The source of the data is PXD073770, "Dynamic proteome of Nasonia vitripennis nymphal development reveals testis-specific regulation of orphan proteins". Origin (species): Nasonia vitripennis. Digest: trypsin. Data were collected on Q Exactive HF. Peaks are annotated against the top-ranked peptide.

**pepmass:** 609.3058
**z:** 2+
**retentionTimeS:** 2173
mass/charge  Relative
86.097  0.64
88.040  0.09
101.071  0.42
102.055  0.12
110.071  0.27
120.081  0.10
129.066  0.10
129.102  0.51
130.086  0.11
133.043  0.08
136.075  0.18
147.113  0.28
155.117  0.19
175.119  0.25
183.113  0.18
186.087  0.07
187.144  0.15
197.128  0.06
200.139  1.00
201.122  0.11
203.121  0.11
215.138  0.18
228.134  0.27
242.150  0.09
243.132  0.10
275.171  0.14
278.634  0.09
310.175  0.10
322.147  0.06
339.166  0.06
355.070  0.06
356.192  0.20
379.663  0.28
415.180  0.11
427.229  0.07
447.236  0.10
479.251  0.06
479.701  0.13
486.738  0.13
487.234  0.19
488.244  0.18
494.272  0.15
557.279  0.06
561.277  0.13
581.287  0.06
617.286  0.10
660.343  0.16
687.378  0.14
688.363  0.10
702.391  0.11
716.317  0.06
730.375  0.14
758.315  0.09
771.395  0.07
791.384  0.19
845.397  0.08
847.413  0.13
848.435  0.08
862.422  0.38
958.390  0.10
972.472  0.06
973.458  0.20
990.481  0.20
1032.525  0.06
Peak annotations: 147.113 -> y1, 310.175 -> y2, 447.236 -> y3, 561.277 -> y4, 660.343 -> y5, 791.384 -> y6, 862.422 -> y7, 990.481 -> y8, 228.134 -> b2, 356.192 -> b3, 427.229 -> b4, 129.102 -> y1-H2O, 130.086 -> y1-NH3, 845.397 -> y7-NH3, 973.458 -> y8-NH3, 487.234 -> y8-NH3²⁺, 339.166 -> b3-NH3, 200.139 -> a2, 242.150 -> internal-LQ, 86.097 -> immonium L/I, 101.071 -> immonium Q, 110.071 -> immonium H, 136.075 -> immonium Y
Assignment: NLQAMVNHYK
Confidence in the match: 99%
Modifications: none
Chemical formula: C53H84N16O15S
Bonds covered: 8 of 9
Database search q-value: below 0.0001
Neutral mass: 1216.597 Da
Order taken from the database: N1-L2